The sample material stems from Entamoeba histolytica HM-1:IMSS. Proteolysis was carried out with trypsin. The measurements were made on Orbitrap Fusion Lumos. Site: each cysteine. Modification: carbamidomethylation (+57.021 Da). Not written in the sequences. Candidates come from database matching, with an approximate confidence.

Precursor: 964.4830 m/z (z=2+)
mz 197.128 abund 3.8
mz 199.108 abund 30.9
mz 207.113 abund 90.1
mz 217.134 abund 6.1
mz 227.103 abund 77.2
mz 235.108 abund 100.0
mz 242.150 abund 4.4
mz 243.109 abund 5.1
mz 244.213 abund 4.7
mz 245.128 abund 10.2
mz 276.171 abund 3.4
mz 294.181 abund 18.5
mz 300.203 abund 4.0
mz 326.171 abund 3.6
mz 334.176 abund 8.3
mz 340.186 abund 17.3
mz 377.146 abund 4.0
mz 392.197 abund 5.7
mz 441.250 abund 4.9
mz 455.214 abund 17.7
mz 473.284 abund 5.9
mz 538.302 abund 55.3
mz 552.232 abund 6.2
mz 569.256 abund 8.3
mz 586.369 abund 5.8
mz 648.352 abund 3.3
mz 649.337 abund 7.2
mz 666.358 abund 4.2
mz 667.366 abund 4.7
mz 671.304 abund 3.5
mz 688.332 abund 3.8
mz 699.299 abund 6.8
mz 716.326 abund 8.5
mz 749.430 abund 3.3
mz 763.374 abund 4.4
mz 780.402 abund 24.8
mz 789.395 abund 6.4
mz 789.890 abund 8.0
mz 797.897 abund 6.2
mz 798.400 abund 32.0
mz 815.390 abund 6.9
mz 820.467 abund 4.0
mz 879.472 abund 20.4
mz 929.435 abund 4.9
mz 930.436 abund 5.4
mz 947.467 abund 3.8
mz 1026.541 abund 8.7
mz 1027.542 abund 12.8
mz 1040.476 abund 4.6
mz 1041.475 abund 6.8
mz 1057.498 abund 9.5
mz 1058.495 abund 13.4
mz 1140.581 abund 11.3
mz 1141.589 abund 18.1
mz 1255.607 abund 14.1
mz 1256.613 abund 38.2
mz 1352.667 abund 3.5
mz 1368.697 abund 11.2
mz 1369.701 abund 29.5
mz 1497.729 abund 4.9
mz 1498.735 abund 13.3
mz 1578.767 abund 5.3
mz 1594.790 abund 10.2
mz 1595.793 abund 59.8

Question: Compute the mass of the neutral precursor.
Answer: That works out to 1926.951 Da: (m/z − 1.00728) × 2.

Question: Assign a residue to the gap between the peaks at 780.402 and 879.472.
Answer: Measured gap 99.070 versus residue mass 99.068: a match to valine (V).

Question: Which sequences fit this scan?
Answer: SFVPEIDNFVNQPFFK (0.99)

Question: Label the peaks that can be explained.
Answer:
m/z 294.181: y_2
m/z 441.250: y_3
m/z 538.302: y_4
m/z 666.358: y_5
m/z 780.402: y_6
m/z 879.472: y_7
m/z 1026.541: y_8
m/z 1140.581: y_9
m/z 1255.607: y_10
m/z 1368.697: y_11
m/z 1497.729: y_12
m/z 1594.790: y_13
m/z 797.897: y_13 2+
m/z 235.108: b_2
m/z 334.176: b_3
m/z 276.171: y_2-H2O
m/z 649.337: y_5-NH3
m/z 763.374: y_6-NH3
m/z 789.395: y_13-NH3 2+
m/z 207.113: a_2
m/z 197.128: int. VP
m/z 199.108: int. PE-CO
m/z 217.134: int. PF-CO
m/z 227.103: int. PE
m/z 243.109: int. NQ
m/z 245.128: int. PF
m/z 326.171: int. VPE
m/z 340.186: int. PEI
m/z 377.146: int. DNF
m/z 392.197: int. PFF
m/z 455.214: int. PEID
m/z 569.256: int. PEIDN
m/z 716.326: int. PEIDNF
m/z 789.890: y_13-NH3 2+ iso1